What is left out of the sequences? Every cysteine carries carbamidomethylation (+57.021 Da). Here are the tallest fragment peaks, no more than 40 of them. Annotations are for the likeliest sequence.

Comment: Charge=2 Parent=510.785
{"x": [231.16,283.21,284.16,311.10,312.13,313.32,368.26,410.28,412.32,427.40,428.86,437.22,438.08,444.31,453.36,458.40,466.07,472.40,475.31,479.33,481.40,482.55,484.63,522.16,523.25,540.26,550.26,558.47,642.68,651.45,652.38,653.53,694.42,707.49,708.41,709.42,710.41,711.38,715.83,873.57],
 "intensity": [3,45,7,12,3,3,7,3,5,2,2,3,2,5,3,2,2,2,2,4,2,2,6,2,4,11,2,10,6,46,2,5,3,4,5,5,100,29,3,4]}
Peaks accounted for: y3 +TGK(+8) = 313.32 | y4 +V = 412.32 | y5 +Q = 540.26 | y6 +L = 653.53 | y7 +G = 710.41 | y8 +Y = 873.57 | b2 +FY = 311.10 | b3 +G = 368.26 | b4 +L = 481.40 | b6 +QV = 708.41 | y5-NH3 = 523.25 | a2 = 283.21 | y7 M+1 = 711.38
Candidates:
1) FYGLQVTGK(+8) (prob. 0.99)
Modified residues: a heavy SILAC label on K9
Molecular formula: C42[13C]6H73N9[15N]2O13
Explained intensity: 62%
Backbone bonds with an ion: 6 of 8
Protein: Matrix metalloproteinase-14 (MMP14, P50281)
Organism: Homo sapiens

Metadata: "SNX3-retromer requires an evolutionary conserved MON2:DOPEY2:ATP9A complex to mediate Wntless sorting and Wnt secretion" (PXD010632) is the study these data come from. Sample species: Homo sapiens. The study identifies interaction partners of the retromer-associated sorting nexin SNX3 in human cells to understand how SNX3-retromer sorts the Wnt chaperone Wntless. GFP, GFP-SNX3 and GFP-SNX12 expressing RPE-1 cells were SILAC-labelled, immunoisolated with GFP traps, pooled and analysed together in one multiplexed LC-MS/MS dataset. The sample: strain: RPE-1; material: cell lysate; extract: GFP nanotrap immunoprecipitation; silac channels: GFP (light), GFP-SNX3 (medium), GFP-SNX12 (heavy). Proteolysis was carried out with trypsin. Instrument and fragmentation method: LTQ Orbitrap Velos, CID. Expect fragment mass errors of up to 0.5 m/z.